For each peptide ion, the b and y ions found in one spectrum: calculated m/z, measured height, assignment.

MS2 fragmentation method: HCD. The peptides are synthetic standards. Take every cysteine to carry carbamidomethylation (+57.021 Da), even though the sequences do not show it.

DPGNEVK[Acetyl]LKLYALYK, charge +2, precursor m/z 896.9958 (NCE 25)
310.1761|50 = y2
423.2602|10 = y3
494.2973|10 = y4
513.1940|10 = b5
612.2624|20 = b6
657.3607|10 = y5
685.8694|20 = b12++
762.4453|30 = y12++
770.4447|20 = y6
782.3679|10 = b7
790.9560|80 = y13++
823.9431|30 = b14++
839.4824|999 = y14++
895.4520|40 = b8
898.5397|20 = y7
1011.6237|20 = y8
1181.7292|40 = y9
1280.7977|30 = y10
1370.7314|10 = b12
1483.8156|30 = b13

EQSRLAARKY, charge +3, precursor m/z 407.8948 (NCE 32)
182.0812|90 = y1
304.6794|40 = y5++
310.1761|50 = y2
361.2214|50 = y6++
439.2720|190 = y7++
456.7541|150 = b8++
466.2773|80 = y3
482.7880|999 = y8++
520.8016|260 = b9++
537.3143|559 = y4
546.8173|370 = y9++
608.3515|509 = y5
721.4355|180 = y6

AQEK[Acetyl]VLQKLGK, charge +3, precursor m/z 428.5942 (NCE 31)
147.1128|160 = y1
200.1030|490 = b2
204.1343|539 = y2
223.1603|30 = y4++
317.2183|450 = y3
329.1456|50 = b3
343.7316|170 = y6++
445.3133|529 = y4
478.3186|370 = y8++
499.2511|100 = b4
542.8398|330 = y9++
573.3719|539 = y5
606.8691|50 = y10++
686.4559|999 = y6
711.4036|10 = b6
785.5244|569 = y7
955.6299|50 = y8

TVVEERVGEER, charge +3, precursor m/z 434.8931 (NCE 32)
175.1190|90 = y1
201.1234|130 = b2
304.1616|150 = y2
373.2012|50 = y6++
437.7225|240 = y7++
490.2256|40 = y4
502.2438|140 = y8++
551.7780|999 = y9++
589.2940|40 = y5
601.3122|90 = y10++

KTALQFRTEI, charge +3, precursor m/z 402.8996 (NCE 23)
132.1019|270 = y1
230.1499|30 = b2
271.6685|60 = b5++
301.1870|260 = b3
333.1845|10 = y5++
397.2138|10 = y6++
414.2711|310 = b4
423.2532|70 = b7++
473.7771|70 = b8++
518.2933|120 = y4
538.2984|999 = b9++
542.3297|50 = b5
665.3617|500 = y5
793.4203|40 = y6

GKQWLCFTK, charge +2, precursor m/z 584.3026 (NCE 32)
147.1128|180 = y1
186.1237|789 = b2
248.1605|250 = y2
314.1823|360 = b3
395.2289|250 = y3
491.7444|30 = y7++
500.2616|80 = b4
511.2498|20 = b8++
555.2595|689 = y4
555.7919|110 = y8++
613.3456|60 = b5
668.3436|629 = y5
773.3763|40 = b6
854.4229|999 = y6
920.4447|40 = b7
982.4815|709 = y7
1021.4924|30 = b8

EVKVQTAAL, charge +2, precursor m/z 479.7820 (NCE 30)
132.1019|999 = y1
203.1390|869 = y2
229.1183|40 = b2
274.1761|30 = y3
343.1976|60 = b6++
357.2133|30 = b3
375.2238|20 = y4
378.7162|60 = b7++
414.2347|10 = b8++
456.2816|90 = b4
584.3402|70 = b5
685.3879|150 = b6
730.4457|190 = y7
756.4250|220 = b7
827.4622|180 = b8

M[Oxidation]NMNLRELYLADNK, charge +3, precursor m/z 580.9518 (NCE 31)
147.1128|320 = y1
261.1557|999 = y2
262.0856|270 = b2
280.6556|40 = y5++
362.1872|40 = y6++
376.1827|200 = y3
393.1261|120 = b3
447.2198|579 = y4
453.2020|150 = b7++
509.7440|90 = b8++
560.3038|609 = y5
561.3011|230 = y9++
591.2758|40 = b9++
617.8431|200 = y10++
674.8646|639 = y11++
723.3672|410 = y6
740.3848|559 = y12++
797.4063|340 = y13++
905.3968|100 = b7
965.4938|30 = y8
1018.4808|160 = b8
1181.5442|80 = b9

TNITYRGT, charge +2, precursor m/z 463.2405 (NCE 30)
216.0979|609 = b2
329.1819|40 = b3
333.1881|50 = y3
496.2514|490 = y4
597.2991|999 = y5
710.3832|659 = y6
824.4261|80 = y7

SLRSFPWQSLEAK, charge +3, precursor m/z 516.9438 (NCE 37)
147.1128|120 = y1
201.1234|140 = b2
218.1499|330 = y2
296.1661|30 = b5++
344.6925|200 = b6++
347.1925|120 = y3
357.2245|70 = b3
437.7321|40 = b7++
444.2565|140 = b4
460.2766|100 = y4
479.7533|20 = y8++
501.7614|20 = b8++
547.3086|420 = y5
591.3250|999 = b5
675.3672|200 = y6
688.3777|50 = b6
861.4465|60 = y7
874.4570|150 = b7
958.4993|10 = y8
1002.5156|10 = b8

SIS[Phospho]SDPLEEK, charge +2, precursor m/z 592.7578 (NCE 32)
147.1128|320 = y1
201.1234|80 = b2
276.1554|270 = y2
368.1217|30 = b3
518.2820|40 = y4
615.3348|999 = y5
730.3618|170 = y6
817.3938|140 = y7